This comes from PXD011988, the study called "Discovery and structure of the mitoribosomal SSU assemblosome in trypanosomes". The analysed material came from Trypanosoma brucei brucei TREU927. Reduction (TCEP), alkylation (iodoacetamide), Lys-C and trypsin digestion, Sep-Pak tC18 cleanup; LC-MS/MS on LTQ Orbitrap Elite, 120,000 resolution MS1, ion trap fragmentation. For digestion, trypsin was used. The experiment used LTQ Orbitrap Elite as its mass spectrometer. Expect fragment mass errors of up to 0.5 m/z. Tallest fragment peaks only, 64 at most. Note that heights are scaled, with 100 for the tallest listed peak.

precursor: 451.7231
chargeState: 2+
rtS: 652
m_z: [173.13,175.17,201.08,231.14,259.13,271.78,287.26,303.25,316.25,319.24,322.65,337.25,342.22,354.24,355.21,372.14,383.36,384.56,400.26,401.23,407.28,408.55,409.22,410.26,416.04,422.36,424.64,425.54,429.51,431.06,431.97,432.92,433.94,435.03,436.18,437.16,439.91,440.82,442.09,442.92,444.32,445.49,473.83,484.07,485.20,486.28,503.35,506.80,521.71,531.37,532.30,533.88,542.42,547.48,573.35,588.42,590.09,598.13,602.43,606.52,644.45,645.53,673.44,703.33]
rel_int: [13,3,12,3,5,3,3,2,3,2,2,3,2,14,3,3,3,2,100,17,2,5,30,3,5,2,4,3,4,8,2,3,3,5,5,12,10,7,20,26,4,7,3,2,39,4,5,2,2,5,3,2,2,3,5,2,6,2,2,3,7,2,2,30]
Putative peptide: EELMPQR
P(correct): 0.98
Formula: C37H63N11O13S; Intensity explained: 47%; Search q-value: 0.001; Organism: Trypanosoma brucei; Neutral mass: 901.432 Da; Stretches of unproven order: none
Fragment matches: 175.17: y1, 303.25: y2, 400.26: y3, 531.37: y4, 644.45: y5, 259.13: b2, 503.35: b4, 354.24: b3-H2O, 485.20: b4-H2O, 231.14: a2, 442.92: prec-H2O++, 355.21: b3-H2O 13C, 401.23: y3 13C, 486.28: b4-H2O 13C, 645.53: y5 13C